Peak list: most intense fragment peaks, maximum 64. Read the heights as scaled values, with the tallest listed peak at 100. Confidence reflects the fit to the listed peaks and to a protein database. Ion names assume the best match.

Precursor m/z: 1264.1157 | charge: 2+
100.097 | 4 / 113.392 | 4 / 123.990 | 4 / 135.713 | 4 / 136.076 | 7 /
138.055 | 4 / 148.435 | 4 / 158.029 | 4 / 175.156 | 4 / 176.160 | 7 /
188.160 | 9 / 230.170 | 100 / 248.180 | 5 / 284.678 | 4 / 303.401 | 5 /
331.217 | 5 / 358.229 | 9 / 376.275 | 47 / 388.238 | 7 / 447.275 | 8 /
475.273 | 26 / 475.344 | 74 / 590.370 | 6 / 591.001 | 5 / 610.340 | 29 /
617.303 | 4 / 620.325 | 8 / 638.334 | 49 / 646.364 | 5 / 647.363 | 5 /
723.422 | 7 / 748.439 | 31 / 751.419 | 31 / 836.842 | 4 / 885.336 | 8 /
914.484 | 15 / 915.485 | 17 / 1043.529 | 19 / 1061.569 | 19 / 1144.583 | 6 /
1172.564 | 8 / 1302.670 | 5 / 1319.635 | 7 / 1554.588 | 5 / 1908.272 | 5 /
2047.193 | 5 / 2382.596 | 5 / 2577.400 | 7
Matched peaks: Y immonium = 136.076 | intact tag = 230.170 | b1 = 331.217 | y1 = 376.275 | b2 = 388.238 | a3 = 447.275 | b3 = 475.273 | y2 = 475.344 | y3 = 590.370 | a4 = 610.340 | b4-H2O = 620.325 | b4 = 638.334 | a5 = 723.422 | y5 = 748.439 | b5 = 751.419 | b6 = 914.484 | b6 isotope = 915.485 | b7 = 1043.529 | y8 = 1061.569 | b8 = 1172.564 | b9 = 1319.635
Sequence: [TMT6plex]-TGSYIYEEFM[Oxidation]PTDGTDVK[TMT6plex], probability 0.99
Chemical formula: C107[13C]8H173N21[15N]2O38S | Precursor mass error: -2.9 ppm | Explained intensity: 79%

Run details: Source organism: Mus musculus. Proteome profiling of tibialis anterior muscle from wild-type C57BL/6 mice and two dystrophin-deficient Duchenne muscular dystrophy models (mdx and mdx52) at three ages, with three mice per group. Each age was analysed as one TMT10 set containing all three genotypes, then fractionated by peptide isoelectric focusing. Sample conditions: strain: C57BL/6 background; material: tibialis anterior muscle; health: mixed: healthy and Duchenne muscular dystrophy models; time: 16 weeks of age; multiplexed genotypes: wild type, mdx, mdx52 (3 mice each); fraction: IEF fraction 14. The proteins had been digested by trypsin. Peptides were fragmented with HCD and the spectra were recorded on Q Exactive.